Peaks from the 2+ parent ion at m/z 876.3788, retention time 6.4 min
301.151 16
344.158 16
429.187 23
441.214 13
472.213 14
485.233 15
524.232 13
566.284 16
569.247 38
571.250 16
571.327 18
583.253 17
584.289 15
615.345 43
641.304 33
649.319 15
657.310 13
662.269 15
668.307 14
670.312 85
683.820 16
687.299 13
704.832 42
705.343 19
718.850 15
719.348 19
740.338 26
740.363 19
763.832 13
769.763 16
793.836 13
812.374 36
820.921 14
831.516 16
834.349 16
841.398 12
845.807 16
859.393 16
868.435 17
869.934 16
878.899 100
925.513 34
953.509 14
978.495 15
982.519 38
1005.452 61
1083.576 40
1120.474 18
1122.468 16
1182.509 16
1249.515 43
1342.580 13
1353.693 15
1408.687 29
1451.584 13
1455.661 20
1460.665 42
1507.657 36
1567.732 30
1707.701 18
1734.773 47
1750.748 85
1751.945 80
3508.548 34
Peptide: NSVTTEDTATYYC[+57.0215]AR
How sure: 85%
Competing matches: none in contention
Mods: carbamidomethylation on C13 | Formula: C72H110N20O29S | Calculated monoisotopic mass: 1750.7468 Da | Explained intensity: 12% | Specificity: one end was not made by the enzyme | Residues whose order the peaks leave open: N1-V3, T8-Y11, Y12-R15
Marked peaks: y_8 1005.452, y_10 1249.515, y_4 569.247, y_9 1120.474, b_3 301.151, b_5-H2O 485.233, y_12 1451.584

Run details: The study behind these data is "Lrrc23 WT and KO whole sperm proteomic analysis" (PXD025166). The origin of the sample is Mus musculus. The sample: material: sperm; genotype: Lrrc23 knockout; extract: urea lysate, trypsin digest. Digestion of the proteins employed trypsin. Instrument: timsTOF Pro.